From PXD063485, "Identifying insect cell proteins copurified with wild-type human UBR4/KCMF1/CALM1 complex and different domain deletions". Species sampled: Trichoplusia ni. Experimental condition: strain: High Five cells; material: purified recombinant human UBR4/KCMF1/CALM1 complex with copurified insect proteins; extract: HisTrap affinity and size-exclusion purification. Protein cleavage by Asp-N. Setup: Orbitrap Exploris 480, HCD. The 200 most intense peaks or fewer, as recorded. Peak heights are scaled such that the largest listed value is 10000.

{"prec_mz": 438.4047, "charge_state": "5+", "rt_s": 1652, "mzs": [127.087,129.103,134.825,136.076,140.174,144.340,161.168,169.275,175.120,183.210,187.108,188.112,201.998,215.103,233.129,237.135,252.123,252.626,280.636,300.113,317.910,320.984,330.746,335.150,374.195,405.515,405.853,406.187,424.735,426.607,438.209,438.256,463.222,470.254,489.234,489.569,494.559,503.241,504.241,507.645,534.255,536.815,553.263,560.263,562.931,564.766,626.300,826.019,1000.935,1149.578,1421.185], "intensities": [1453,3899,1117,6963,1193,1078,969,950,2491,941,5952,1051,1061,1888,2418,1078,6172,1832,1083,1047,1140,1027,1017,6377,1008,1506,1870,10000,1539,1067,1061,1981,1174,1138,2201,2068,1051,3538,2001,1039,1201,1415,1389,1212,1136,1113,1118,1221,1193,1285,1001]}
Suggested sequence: DVVHHHAEEGKEPYGPAC[Carbamidomethyl]R [90%]
Modifications: carbamidomethylation on C18
Molecular formula: C93H138N30O30S
Precursor error: -2.0 ppm
Share of listed intensity explained: 57%
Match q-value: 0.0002
Taxon: Trichoplusia ni
Order not shown by the fragments: D1-V2, V3-E8, E9-P13
What each peak is:
175.12: y1
335.15: y2
406.19: y3
503.24: y4
252.12: y4^2
560.26: y5
280.64: y5^2
215.10: b2
463.22: b8^2
489.23: b13^3
187.11: a2
237.14: internal VH
374.20: internal VHH
136.08: imm. Y
188.11: a2+i
252.63: y4^2+i
489.57: b13^3+i
504.24: y4+i